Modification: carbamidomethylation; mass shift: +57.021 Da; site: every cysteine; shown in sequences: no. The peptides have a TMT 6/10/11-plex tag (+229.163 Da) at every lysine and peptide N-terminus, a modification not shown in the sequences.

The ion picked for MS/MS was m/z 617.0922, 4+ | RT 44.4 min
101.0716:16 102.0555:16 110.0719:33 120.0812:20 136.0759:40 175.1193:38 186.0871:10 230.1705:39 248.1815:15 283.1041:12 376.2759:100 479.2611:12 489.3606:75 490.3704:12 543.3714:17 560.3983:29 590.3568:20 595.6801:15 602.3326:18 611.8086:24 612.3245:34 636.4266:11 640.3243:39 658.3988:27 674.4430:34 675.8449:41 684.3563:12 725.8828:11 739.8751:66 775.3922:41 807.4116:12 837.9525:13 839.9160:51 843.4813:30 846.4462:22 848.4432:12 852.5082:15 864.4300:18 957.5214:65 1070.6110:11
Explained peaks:
  101.0716 Imm-Q
  102.0555 Imm-E
  186.0871 int NA
  230.1705 intact tag
  376.2759 y1+
  489.3606 y2+
  543.3714 y3-NH3+
  560.3983 y3+
  640.3243 b7++
  674.4430 y4+
  675.8449 b8++
  739.8751 b9++
  775.3922 b10++
  839.9160 b11++
Sequences that fit:
1. MKEEMDGAQAELNALK (confidence 0.99)
Modified residues: only the fixed ones | Elemental formula: C97[13C]12H184N23[15N]3O33S2 | Precursor error: +5.0 ppm | Intensity explained: 51% | Bonds covered: 9 of 15 | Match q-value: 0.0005 | Protein match: Tumor susceptibility gene 101 protein (Tsg101, Q6IRE4) | Location: 243-258 | Precursor neutral mass: 2464.340 Da | Order not shown by the fragments: M1-G7

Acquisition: The sample derives from Rattus norvegicus. Recorded for this sample: material: adenohypophysis; multiplexed conditions: negative control and GnRH (gonadorelin) treated. Digestion of the proteins employed trypsin. Instrument used: Q Exactive HF. Fragmentation used: HCD.